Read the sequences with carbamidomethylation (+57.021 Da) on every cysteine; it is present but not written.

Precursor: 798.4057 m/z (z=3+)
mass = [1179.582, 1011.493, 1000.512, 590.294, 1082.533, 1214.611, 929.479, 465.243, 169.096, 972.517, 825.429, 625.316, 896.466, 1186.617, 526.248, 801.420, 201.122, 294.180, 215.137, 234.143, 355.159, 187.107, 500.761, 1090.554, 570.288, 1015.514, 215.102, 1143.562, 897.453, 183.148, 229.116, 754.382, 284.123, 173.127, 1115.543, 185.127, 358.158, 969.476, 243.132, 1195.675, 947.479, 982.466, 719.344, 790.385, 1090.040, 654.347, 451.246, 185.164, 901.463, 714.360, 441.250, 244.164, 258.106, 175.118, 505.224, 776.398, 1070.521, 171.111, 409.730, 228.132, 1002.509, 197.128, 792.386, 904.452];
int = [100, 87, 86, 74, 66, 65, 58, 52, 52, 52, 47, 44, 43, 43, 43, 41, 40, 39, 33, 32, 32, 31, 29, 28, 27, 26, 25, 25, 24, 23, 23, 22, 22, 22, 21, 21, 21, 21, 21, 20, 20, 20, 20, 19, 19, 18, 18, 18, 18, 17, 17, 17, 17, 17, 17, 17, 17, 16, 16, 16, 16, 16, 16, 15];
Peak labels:
- 234.143: y2 +SK
- 526.248: y4 +YE
- 625.316: y5 +V
- 825.429: y7 +SI
- 896.466: y8 +A
- 1011.493: y9 +N(deam)
- 1082.533: y10 +A
- 1179.582: y11 +P
- 590.294: y11++
- 1090.040: y20++
- 215.102: b2 +VD
- 1015.514: b9
- 1143.562: b10 +Q
- 1214.611: b11 +A
- 187.107: a2
- 1186.617: a11
- 258.106: int(AN(deam)A)
- 284.123: int(PAN(deam))
- 355.159: int(APAN(deam))
Leading candidate: VDPLARFSEQAPAN(deam)ASIVYESK (98%)
Mods: deamidation on N14
Chemical formula: C106H165N27O36
Cleavages seen: 11 of 21
Neutral mass: 2392.195 Da
Residues the ladder does not order: V1-D2, P3-E9, S16-I17, Y19-E20, S21-K22

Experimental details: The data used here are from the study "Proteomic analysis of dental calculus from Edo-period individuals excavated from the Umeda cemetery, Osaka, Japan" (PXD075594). Sample conditions: organism: Homo sapiens; material: dental calculus (archaeological). The proteins underwent trypsin digestion. The mass spectrometer used was Q Exactive Plus, with HCD as the fragmentation method.